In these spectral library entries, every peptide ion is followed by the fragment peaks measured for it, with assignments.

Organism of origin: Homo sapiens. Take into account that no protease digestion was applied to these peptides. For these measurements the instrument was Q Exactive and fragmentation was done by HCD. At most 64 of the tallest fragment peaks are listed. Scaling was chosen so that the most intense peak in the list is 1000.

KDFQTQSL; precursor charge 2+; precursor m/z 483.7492
70.066,94
72.082,494
74.061,294 (imm(T))
84.045,182 (imm(Q-17))
84.081,412 (imm(K-17))
86.097,949 (imm(L/I))
97.070,65
101.071,160 (imm(Q))
102.055,278
110.072,62
118.087,195
120.081,112 (imm(F))
122.081,98
129.066,33
129.102,590
132.102,583 (y1)
136.075,173
155.082,187
159.076,51
166.053,80
173.092,1000
173.128,114
186.088,94
187.108,32
201.087,913
201.123,199 (y2-18)
216.133,102 (a2)
219.134,679 (y2)
229.119,126
230.113,122
243.133,34
260.197,103
272.125,65
293.112,35
301.649,69 (b5-18^2)
306.111,64
347.229,107
391.200,63 (b3)
419.202,58
460.314,60
466.231,139
474.247,32
474.756,35
502.231,94 (b4-17)
506.232,33
519.259,76 (b4)
546.278,67
602.290,99 (b5-18)
607.353,34
620.308,76 (b5)
625.370,151
637.327,33
648.360,49
652.304,85
694.381,178
701.419,123
718.360,34
730.344,61
746.349,59
748.358,120 (b6)
749.373,63
765.414,557
767.405,79
835.399,73 (b7)
Reliability: confident, 99%

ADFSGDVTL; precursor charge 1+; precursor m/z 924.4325
70.066,155
72.082,269 (imm(V))
73.066,175
75.045,79
84.081,100
86.097,255 (imm(L/I))
104.071,82
120.081,703 (imm(F))
122.081,92
129.102,139
131.070,137
136.076,86
147.101,319
187.071,81 (b2)
201.124,145 (internal VT)
229.118,79
233.150,260 (y2)
235.107,167 (internal FS)
260.088,202 (internal SGD)
263.103,86 (internal DF)
272.124,99 (internal GDV)
277.118,125
286.140,96
313.113,83
316.152,93 (internal DVT)
331.160,141
334.139,262 (b3)
341.145,81
359.156,242 (internal SGDV)
373.171,171 (internal GDVT)
382.135,83
388.187,81
389.144,99
392.145,98
403.161,133 (b4-18)
407.156,640 (internal DFSG)
410.129,98
421.172,212 (b4)
428.137,121
442.195,101
460.201,165
478.230,90
491.215,176
506.225,192
522.180,186
527.209,161
532.240,106
545.216,179
547.213,92
557.200,110
575.208,468 (b6-18)
591.295,77 (y6)
593.220,1000 (b6)
607.273,81
621.251,145
646.275,145
647.266,237
664.292,251 (a7)
674.276,331 (b7-18)
676.257,82
692.288,580 (b7)
775.324,185 (b8-18)
793.332,207 (b8)
906.420,83 (parent-18)
Reliability: confident, 99%

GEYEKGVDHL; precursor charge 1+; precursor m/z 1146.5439
84.082,96 (imm(K-17))
86.097,33 (imm(L/I))
97.600,30
110.072,31 (imm(H))
127.386,183
127.396,238
127.498,33
129.102,177
136.076,80 (imm(Y))
145.098,36
240.135,67 (internal EK-18)
253.094,32 (internal DH)
258.146,30 (internal EK)
269.161,161 (y2)
293.114,75 (internal EY)
350.136,112 (b3)
355.198,31
384.188,139 (y3)
400.220,86 (internal KGVD)
409.185,70 (internal GVDH)
427.198,32
479.175,135 (b4)
483.257,71 (y4)
522.270,111 (y5-18)
537.281,51
540.278,874 (y5)
607.276,58 (b5)
646.285,65 (b6-18)
650.363,37 (y6-18)
664.291,194 (b6)
668.373,536 (y6)
692.324,63
735.365,115 (a7)
743.396,31
745.357,30 (b7-18)
763.361,526 (b7)
766.341,31
779.410,59 (y7-18)
797.417,88 (y7)
834.462,141
860.382,35 (b8-18)
878.390,1000 (b8)
886.411,29
890.459,56
960.478,309 (y8)
963.509,31
970.432,30
974.536,59
987.461,122
990.514,31
996.501,32
997.449,89
1015.448,778 (b9)
1033.458,309
1081.534,31
1100.535,94
1110.506,33
1111.503,36
1127.516,30
1128.532,715 (parent-18)
1133.573,29
1139.579,28
1148.576,31
1158.569,90
Reliability: confident, 99%

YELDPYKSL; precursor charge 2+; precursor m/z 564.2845
84.045,125 (imm(E-18))
84.081,247 (imm(K-17))
86.097,898 (imm(L/I))
87.045,126
87.056,37
88.040,31 (imm(D))
89.060,776
101.071,55
102.055,118 (imm(E))
104.071,131
110.072,156
115.087,29
118.086,30
120.081,285
122.081,163
129.102,417
131.070,85
132.102,279 (y1)
133.086,1000
136.076,378 (imm(Y))
141.066,50
147.102,47
157.108,32
159.076,81
159.092,58
166.086,37
171.113,28
173.092,73
175.097,48
177.112,462
187.072,76
189.087,48
197.128,31
201.087,73
201.124,62 (y2-18)
203.140,45
215.139,80
217.082,77
219.136,51 (y2)
221.139,82
229.118,58
231.097,36
231.170,51
233.129,29
243.133,86
249.124,31
261.124,44
265.118,253 (a2)
283.176,41
293.113,223 (b2)
347.229,52 (y3)
389.218,85 (internal PYK)
498.803,33
499.300,49
507.809,264
547.334,182
555.840,90
607.345,153 (y5)
609.373,30
722.373,34 (y6)
799.333,51
835.454,57 (y7)
898.398,71
939.517,28
Reliability: confident, 99%

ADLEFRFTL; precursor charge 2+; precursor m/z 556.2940
84.045,46 (imm(E-18))
84.081,57
86.097,1000 (imm(L/I))
87.045,117
89.060,354
101.060,47
102.055,80 (imm(E))
104.071,76
110.072,91
113.060,139
120.081,246 (imm(F))
122.081,107
129.055,61
129.091,102
129.102,101
131.070,456
132.102,194 (y1)
133.086,371
136.076,789
141.066,73
147.102,819
149.081,269
155.081,45
155.098,42
159.076,91 (a2)
166.086,121
173.093,55
177.112,180
184.073,425
185.117,66
187.071,121 (b2)
187.096,53
189.087,37
199.125,44
201.087,92
201.124,87
203.127,169
205.107,73
213.087,55
215.140,83 (y2-18)
217.082,96
219.135,68
221.139,147
223.118,50
233.149,42 (y2)
243.133,103
253.119,81
268.166,45
269.161,145
300.154,69 (b3)
326.171,42
354.208,240
364.150,96
536.320,71 (y4)
576.315,51
610.357,63
683.387,343 (y5)
707.407,166
781.481,48
794.420,69 (y6-18)
812.429,282 (y6)
865.424,44
925.516,120 (y7)
980.484,38 (b8)
Reliability: confident, 99%